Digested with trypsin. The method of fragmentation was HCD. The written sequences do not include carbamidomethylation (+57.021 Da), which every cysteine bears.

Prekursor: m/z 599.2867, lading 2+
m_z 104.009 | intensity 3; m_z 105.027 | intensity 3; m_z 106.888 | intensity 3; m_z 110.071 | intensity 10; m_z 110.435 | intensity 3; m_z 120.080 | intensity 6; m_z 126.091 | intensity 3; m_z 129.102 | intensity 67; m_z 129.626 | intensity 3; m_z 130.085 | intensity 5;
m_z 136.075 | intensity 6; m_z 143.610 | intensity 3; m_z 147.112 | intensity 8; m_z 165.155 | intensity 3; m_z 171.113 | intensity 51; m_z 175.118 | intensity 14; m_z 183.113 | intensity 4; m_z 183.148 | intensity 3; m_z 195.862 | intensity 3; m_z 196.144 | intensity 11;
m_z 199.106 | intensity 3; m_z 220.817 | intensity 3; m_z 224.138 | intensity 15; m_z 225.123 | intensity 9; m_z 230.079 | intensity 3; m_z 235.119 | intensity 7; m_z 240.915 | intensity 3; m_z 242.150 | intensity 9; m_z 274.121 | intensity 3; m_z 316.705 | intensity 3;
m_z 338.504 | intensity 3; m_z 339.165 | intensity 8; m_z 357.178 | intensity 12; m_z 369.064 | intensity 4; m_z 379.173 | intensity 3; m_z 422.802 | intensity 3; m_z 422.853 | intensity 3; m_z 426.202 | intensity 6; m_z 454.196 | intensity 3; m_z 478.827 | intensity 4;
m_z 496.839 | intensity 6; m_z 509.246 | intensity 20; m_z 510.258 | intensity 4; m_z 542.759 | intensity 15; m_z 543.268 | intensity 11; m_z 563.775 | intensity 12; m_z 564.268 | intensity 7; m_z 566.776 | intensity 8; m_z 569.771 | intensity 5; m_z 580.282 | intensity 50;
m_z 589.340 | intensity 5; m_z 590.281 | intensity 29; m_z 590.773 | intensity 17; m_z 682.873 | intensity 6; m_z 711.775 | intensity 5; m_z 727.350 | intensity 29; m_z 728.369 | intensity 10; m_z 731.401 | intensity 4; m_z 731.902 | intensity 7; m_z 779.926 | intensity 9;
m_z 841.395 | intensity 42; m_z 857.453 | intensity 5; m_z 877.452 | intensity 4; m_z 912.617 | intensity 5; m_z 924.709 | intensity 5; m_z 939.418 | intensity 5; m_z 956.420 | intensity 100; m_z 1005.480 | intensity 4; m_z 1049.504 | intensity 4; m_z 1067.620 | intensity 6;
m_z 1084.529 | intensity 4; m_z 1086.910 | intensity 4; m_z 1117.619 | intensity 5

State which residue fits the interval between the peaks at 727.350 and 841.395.
That is a gap of 114.045, so it matches asparagine (N) (residue mass 114.043).

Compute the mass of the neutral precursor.
Computed: 1196.559 Da. Method: (m/z − 1.00728) × 2.

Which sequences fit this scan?
[Acetyl]-AKDNFAGNYR (99%)

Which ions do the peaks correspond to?
956.420 (y8) | 580.282 (y5) | 841.395 (y7) | 590.281 (parent-H2O++) | 727.350 (y6) | 509.246 (y4) | 590.773 (parent-NH3++) | 224.138 (b2-H2O) | 542.759 (y9++) | 175.118 (y1) | 357.178 (b3) | 225.123 (b2-NH3) | 242.150 (b2) | 339.165 (b3-H2O) | 136.075 (immonium Y) | 120.080 (immonium F) | 230.079 (internal DN) | 454.196 (b4-NH3)

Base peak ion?
m/z: 956.420 | Ion: y8 | Description: the last 8 residues (DNFAGNYR), charge 1+

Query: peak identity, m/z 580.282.
The m/z 580.282 peak is y5, meaning the last 5 residues (AGNYR), charge 1+.